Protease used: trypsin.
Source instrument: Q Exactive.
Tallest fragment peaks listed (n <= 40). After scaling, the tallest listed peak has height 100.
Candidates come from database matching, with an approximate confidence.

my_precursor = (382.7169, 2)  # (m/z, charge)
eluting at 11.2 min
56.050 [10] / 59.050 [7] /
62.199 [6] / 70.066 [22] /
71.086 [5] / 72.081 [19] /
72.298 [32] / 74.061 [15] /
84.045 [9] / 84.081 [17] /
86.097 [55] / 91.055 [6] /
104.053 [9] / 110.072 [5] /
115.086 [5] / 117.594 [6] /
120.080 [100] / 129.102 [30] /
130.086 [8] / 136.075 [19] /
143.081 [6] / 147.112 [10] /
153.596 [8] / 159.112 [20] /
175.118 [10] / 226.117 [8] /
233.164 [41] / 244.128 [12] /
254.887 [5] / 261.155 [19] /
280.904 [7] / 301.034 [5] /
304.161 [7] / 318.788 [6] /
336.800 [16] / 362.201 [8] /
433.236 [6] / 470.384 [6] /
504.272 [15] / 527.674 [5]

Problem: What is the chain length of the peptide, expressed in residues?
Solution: The peptide is 7 residues long.

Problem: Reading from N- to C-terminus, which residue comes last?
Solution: That is lysine (K).

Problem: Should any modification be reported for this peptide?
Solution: Negative.

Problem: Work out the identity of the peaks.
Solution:
147.11 → y1 +K
362.20 → y3 +TN
433.24 → y4 +A
261.16 → b2 +FL
504.27 → b5 +AAT
129.10 → y1-H2O
130.09 → y1-NH3
244.13 → y2-NH3
233.16 → a2
115.09 → int AA-CO
143.08 → int AA
74.06 → immonium T
84.08 → immonium K-NH3
86.10 → immonium L/I
120.08 → immonium F

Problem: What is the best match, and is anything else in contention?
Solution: FLAATNK - 95%

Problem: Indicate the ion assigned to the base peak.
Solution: It is immonium F at m/z 120.080: the immonium ion of phenylalanine.

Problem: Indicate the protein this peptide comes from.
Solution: Sigma-54 dependent transcriptional regulator (NITMOv2_2895, A0A0K2GEB8), residues 290 to 296.